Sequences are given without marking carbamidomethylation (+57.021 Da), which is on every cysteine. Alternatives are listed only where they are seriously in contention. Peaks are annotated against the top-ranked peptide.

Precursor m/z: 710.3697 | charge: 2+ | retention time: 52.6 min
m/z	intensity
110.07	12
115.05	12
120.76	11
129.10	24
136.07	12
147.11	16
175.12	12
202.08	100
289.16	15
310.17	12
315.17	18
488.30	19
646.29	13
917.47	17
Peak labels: 147.11 y1, 488.30 y4, 202.08 b2, 315.17 b3, 129.10 y1-H2O
Potential peptides:
1. SNLSTSNDIIVEK	fairly high, 90%
Mods: none | Intensity explained: 61% | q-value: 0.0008 | Protein match: Choline binding protein PcpA (pcpA, A0A0H2ZN79) | Location: 428-440 | Species: Streptococcus pneumoniae | Observed mass: 1418.725 Da

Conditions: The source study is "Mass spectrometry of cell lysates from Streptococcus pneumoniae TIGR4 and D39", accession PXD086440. Species in the dataset: Streptococcus pneumoniae TIGR4 and Streptococcus pneumoniae D39. Sample conditions: strain: TIGR4; genotype: wild type; material: cell lysate; extract: size-exclusion fractions 4-5, >10 kDa, SDS-PAGE band. Protease: trypsin. Source instrument: Q Exactive HF.